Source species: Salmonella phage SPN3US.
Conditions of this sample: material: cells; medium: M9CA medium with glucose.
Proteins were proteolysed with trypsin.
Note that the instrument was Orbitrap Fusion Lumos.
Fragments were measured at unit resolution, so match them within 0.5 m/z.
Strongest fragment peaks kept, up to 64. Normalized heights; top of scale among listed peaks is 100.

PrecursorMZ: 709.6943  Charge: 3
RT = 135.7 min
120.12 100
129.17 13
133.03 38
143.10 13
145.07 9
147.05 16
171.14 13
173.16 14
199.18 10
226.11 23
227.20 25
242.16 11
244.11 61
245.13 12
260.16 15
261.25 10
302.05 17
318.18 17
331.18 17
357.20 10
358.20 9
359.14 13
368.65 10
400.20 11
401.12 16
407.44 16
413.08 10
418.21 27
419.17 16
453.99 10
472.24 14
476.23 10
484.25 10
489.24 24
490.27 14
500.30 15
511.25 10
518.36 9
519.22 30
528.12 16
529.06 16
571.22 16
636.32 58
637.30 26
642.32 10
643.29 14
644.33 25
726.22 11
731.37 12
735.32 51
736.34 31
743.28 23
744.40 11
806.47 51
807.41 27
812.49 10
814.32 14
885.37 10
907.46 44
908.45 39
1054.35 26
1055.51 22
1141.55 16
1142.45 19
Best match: DQN(deam)GEVVAATSFTAVFASALK (98%)
Modified residues: deamidation on N3
Formula: C94H147N23O33
Mass error: +3.7 ppm
Explained intensity: 56%
From protein: Uncharacterized protein (SPN3US_0022, G5DEB5)
Protein's organism: Salmonella phage
Observed mass: 2126.061 Da
Order taken from the database: D1-Q2, G4-V6, S11-F12
Peaks accounted for: 120.12 imm. F | 147.05 y1 | 226.11 b2-H2O | 242.16 y2-H2O | 244.11 b2 | 260.16 y2 | 331.18 y3 | 359.14 b3 | 400.20 y4-H2O | 418.21 y4 | 472.24 y5-NH3 | 489.24 y5 | 571.22 y11(2+) | 636.32 y6 | 637.30 y6 M+1 | 644.33 b6 | 726.22 b7-NH3 | 735.32 y7 | 736.34 y7 M+1 | 743.28 b7 | 744.40 b7 M+1 | 806.47 y8 | 807.41 y8 M+1 | 814.32 b8 | 885.37 b9 | 907.46 y9 | 1141.55 y11